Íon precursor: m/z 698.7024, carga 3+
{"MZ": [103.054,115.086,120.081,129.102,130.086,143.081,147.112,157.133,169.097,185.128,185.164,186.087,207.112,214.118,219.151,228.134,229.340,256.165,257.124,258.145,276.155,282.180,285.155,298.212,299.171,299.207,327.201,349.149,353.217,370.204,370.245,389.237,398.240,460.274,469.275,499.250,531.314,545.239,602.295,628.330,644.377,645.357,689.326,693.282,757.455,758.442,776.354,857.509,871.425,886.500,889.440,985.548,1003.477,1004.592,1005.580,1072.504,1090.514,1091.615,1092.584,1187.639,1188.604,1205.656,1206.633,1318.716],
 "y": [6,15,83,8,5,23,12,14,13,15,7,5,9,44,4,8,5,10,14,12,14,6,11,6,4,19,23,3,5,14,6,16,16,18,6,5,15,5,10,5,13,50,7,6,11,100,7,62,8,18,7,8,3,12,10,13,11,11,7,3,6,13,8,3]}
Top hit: AAALAGM[Oxidation]SSINSFVLNAAIEK, probability 0.99
Explained intensity: 80%; Bond coverage: 18 of 20; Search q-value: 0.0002; Protein match: DUF1778 domain-containing protein (VC_A0319, Q9K2J6); Residues: 23-43; Residues the ladder does not order: G6-M7
Fragment ions:
mz,ion
115.086,a2
120.081,immonium F
129.102,y1-18
130.086,y1-17
143.081,b2
147.112,y1
157.133,internal AL-28
185.128,internal AL
186.087,internal NA
214.118,b3
228.134,internal IN
256.165,internal AAL
257.124,internal NAA
258.145,y2-18
276.155,y2
299.171,internal LNA
299.207,a4
327.201,b4
349.149,internal NSF
370.245,a5
389.237,y3
398.240,b5
460.274,y4
531.314,y5
602.295,b7
628.330,y6-17
645.357,y6
689.326,b8
758.442,y7
776.354,b9
857.509,y8
871.425,b10-18
889.440,b10
1003.477,b11
1004.592,y9
1072.504,b12-18
1090.514,b12
1091.615,y10
1187.639,y11-18
1188.604,y11-17
1205.656,y11
1318.716,y12

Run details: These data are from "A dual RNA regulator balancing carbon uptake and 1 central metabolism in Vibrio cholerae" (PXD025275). Source species: Vibrio cholerae O1 biovar El Tor str. N16961. Recorded for this sample: material: cell lysate immunoprecipitate; genotype: wild type with SPA-tagged vcdP over-expression plasmid; treatment: anti-FLAG pull-down; medium: LB; time: mid-log phase. Proteolytic enzyme: trypsin. Spectra were recorded on Q Exactive Plus using HCD fragmentation.